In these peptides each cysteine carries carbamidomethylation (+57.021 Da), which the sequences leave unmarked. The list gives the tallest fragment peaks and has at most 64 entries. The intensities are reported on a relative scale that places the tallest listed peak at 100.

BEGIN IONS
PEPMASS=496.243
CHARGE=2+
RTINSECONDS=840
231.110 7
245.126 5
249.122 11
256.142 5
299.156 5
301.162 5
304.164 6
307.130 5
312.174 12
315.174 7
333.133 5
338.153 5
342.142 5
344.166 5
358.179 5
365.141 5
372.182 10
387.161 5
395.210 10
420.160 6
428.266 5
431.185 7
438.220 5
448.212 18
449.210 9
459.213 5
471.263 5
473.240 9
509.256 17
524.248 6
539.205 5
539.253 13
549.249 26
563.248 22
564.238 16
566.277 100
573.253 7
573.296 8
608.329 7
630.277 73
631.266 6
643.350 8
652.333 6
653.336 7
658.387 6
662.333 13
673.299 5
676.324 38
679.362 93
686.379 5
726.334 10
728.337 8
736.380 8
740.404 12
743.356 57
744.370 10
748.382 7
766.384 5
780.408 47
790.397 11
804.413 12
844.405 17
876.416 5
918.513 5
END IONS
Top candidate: FTLGNM[Oxidation]HR
Est. probability: 0.99
PTMs: oxidation on M6
Share of listed intensity explained: 54%
Bond coverage: 6 of 7
Observed mass: 990.471 Da
Order not shown by the fragments: H7-R8
Identified fragments:
312.174: y(2)
459.213: y(3)
573.253: y(4)
630.277: y(5)
743.356: y(6)
372.182: y(6)++
844.405: y(7)
249.122: b(2)
395.210: y(3)-CH4SO
509.256: y(4)-CH4SO
566.277: y(5)-CH4SO
307.130: y(5)-NH3++
679.362: y(6)-CH4SO
726.334: y(6)-NH3
780.408: y(7)-CH4SO
231.110: b(2)-H2O

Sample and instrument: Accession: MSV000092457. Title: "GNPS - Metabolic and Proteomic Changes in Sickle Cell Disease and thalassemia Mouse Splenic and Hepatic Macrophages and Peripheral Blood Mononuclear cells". The sample material stems from Mus musculus. The study asks how macrophage metabolism and proteome are reprogrammed in two mouse models of beta-globin disorders: Berkeley sickle cell mice (Berk-ss) and beta-thalassemia mice (Hbbth3/+). Both are compared with background C57BL6/J mice. Spleen macrophages, liver macrophages and peripheral blood mononuclear cells were profiled by metabolomics and proteomics. Digested with trypsin. MS instrument: timsTOF Pro 2.